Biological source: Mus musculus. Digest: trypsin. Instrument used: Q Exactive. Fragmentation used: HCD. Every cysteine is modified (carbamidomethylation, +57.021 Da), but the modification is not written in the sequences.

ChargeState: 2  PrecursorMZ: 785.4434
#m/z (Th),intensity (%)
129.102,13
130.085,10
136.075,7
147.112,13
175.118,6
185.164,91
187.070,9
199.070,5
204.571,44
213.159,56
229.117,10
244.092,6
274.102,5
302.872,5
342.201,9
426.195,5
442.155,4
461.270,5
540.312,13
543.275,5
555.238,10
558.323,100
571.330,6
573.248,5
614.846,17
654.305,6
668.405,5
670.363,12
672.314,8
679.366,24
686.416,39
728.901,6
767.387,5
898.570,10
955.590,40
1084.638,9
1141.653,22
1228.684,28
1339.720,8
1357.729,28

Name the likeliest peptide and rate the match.
LVESGEGLVKPGGSLK
ID confidence: near certain, 99%

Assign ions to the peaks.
[(129.102, "y1-H2O"), (130.085, "y1-NH3"), (147.112, "y1"), (185.164, "a2"), (187.070, "internal-GE"), (213.159, "b2"), (229.117, "internal-VE"), (244.092, "internal-GEG"), (274.102, "internal-ESG"), (342.201, "b3"), (461.270, "y5"), (540.312, "y6-H2O"), (558.323, "y6"), (571.330, "y12 2+"), (614.846, "y13 2+"), (654.305, "b7-H2O"), (668.405, "y7-H2O"), (670.363, "y14-H2O 2+"), (672.314, "b7"), (679.366, "y14 2+"), (686.416, "y7"), (728.901, "y15 2+"), (767.387, "b8-H2O"), (898.570, "y9"), (955.590, "y10"), (1084.638, "y11"), (1141.653, "y12"), (1228.684, "y13"), (1339.720, "y14-H2O"), (1357.729, "y14")]